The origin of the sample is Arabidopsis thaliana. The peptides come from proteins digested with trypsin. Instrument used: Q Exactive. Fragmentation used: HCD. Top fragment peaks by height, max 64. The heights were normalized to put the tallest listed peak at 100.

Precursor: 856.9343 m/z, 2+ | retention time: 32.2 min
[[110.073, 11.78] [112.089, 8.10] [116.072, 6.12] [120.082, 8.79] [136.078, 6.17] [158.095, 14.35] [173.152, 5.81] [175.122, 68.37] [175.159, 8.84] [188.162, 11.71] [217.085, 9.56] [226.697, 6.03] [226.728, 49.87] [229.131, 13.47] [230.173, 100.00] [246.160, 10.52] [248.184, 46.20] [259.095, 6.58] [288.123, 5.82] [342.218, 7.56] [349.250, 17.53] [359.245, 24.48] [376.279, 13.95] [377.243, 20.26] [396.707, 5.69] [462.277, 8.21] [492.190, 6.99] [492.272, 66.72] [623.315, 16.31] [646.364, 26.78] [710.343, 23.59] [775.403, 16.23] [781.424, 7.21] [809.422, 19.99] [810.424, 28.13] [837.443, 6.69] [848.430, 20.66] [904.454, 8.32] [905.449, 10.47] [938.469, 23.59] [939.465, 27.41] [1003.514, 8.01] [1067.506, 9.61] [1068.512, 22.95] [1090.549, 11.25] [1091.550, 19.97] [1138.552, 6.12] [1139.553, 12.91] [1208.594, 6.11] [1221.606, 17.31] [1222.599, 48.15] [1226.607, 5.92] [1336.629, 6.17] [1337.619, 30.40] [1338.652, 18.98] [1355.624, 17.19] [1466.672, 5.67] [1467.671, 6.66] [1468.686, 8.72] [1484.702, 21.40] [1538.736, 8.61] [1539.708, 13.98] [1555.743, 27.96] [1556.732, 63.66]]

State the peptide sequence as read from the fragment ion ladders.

The precursor m/z of 856.9343 at charge 2+ translates to a neutral mass of 1711.854 Da.

y series from the C-terminal end, starting value H2O + H+ (19.018):
y1 175.122: +156.104 = R
y2 246.160: +71.038 = A
y3 359.245: +113.085 = L/I
y? 646.364: +287.119 = maybe T + W; order not shown
y? 775.403: +129.039 = E
y? 904.454: +129.051 = E
y? 1003.514: +99.060 = V
y? 1090.549: +87.035 = S
y? 1221.606: +131.057 = M
y? 1336.629: +115.023 = D
MH+ - last y ion: 376.23 = F with the terminal +229.16

Here is the b series, read from the N-terminus and starting from a proton (1.007):
b1 377.243: +376.236 = F with the terminal +229.16
b2 492.272: +115.029 = D
b3 623.315: +131.043 = M
b4 710.343: +87.028 = S
b5 809.422: +99.079 = V
b6 938.469: +129.047 = E
b7 1067.506: +129.037 = E
b8 1138.552: +71.046 = A
b? 1538.736: +400.184 = a gap that this step does not resolve
Remaining mass between the last b ion and MH+ - H2O: 156.11 = R

Given the precursor mass, the b ion at 1138.552 and the y ion at 359.245 break bonds that are 216.07 apart: maybe D + T, or E + S; order not shown

The steps fix (tmt)-FDMSVEEA<gap 216.07>LAR, where a mass stands for residues that they leave open. Mass does not tell L from I, so L stands for either.

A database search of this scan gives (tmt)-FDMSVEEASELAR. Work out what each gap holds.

216.07: SE, 216.075 by calculation
Its calculated mass is 1711.829 Da, and the precursor gives 1711.854.

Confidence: high, 99%
Interpreted peaks: 112.089 = Imm-R-NH3 | 120.082 = Imm-F | 158.095 = y1-NH3 | 175.122 = y1 | 217.085 = internal SE | 229.131 = y2-NH3 | 230.173 = tag ion | 246.160 = y2 | 259.095 = internal EE | 288.123 = internal EAS | 342.218 = y3-NH3 | 349.250 = a1 | 359.245 = y3 | 377.243 = b1 | 492.272 = b2 | 623.315 = b3 | 646.364 = y6 | 710.343 = b4 | 775.403 = y7 | 781.424 = a5 | 809.422 = b5 | 848.430 = p-NH3^2 | 904.454 = y8 | 938.469 = b6 | 939.465 = b6 M+1 | 1003.514 = y9 | 1067.506 = b7 | 1090.549 = y10 | 1138.552 = b8 | 1221.606 = y11 | 1336.629 = y12 | 1538.736 = b12